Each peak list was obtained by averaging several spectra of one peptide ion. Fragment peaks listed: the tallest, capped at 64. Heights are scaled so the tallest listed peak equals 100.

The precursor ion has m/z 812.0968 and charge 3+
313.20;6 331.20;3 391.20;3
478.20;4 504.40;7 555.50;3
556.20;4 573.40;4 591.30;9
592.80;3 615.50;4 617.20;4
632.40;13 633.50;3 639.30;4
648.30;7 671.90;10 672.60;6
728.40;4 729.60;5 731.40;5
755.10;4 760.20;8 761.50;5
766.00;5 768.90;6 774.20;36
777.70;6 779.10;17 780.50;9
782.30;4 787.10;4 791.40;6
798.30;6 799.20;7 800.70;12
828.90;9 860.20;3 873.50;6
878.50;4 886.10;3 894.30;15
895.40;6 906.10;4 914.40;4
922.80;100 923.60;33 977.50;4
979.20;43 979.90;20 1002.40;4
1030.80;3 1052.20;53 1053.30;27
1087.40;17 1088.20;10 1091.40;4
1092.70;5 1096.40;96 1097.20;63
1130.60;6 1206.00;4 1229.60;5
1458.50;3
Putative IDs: {"DKSFLGMVVDIVQELKQQNSR": "almost certain"}
Modifications: none | Calculated mass: 2433.2686 Da | Cleavages seen: 15 of 20 | Source protein: Pyridoxal kinase (Pdxk, O35331) | Location: 87-107
Annotated peaks: 504.40 y(4), 632.40 y(5), 760.20 y(6), 873.50 y(7), 1002.40 y(8), 1229.60 y(10), 671.90 y(11)++, 729.60 y(12)++, 779.10 y(13)++, 894.30 y(15)++, 922.80 y(16)++, 979.20 y(17)++, 1052.20 y(18)++, 1096.40 y(19)++, 774.20 y(20)+++, 331.20 b(3), 478.20 b(4), 591.30 b(5), 648.30 b(6), 878.50 b(8), 977.50 b(9), 1092.70 b(10), 313.20 b(3)-H2O, 828.90 y(14)++ or b(15)-H2O++, 1087.40 b(19)++ or y(19)-H2O++, 633.50 y(5) 13C

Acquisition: Sample: Rattus norvegicus. Frag. method: CID. The fragment scans are low resolution (about ±0.5 m/z).